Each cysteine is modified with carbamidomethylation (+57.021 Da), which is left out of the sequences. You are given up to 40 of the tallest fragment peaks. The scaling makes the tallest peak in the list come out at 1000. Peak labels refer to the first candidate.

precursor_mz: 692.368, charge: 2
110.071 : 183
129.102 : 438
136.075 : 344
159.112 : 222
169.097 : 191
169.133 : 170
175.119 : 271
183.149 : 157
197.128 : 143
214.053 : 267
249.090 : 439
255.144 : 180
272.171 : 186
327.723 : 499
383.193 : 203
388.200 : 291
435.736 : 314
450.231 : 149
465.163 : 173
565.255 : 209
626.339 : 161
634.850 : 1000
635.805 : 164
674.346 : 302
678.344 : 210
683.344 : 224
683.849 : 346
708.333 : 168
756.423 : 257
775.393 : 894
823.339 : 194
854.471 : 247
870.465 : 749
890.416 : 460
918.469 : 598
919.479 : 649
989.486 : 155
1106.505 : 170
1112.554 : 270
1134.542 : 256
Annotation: 175.119 -> y1+, 272.171 -> y2+, 327.723 -> y5++, 634.850 -> y10++, 1112.554 -> b9+, 255.144 -> y2-NH3+, 626.339 -> y10-NH3++, 683.849 -> p-NH3++
What it could be:
1) DQEELDRLLPR [fairly confident]
PTMs: none | Calculated mass: 1382.7154 Da | Matched intensity: 23% | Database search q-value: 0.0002 | Observed mass: 1382.721 Da
Likely also present: TM[+15.9949]TDPLGDM[+15.9949]LTR [z=2] - 249.090 -> b2+, 465.163 -> b4+, 708.333 -> y6+, 918.469 -> y8+, 1134.542 -> y10+

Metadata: enzyme=trypsin. The instrument in this experiment was Orbitrap Exploris 480; ions were fragmented by HCD.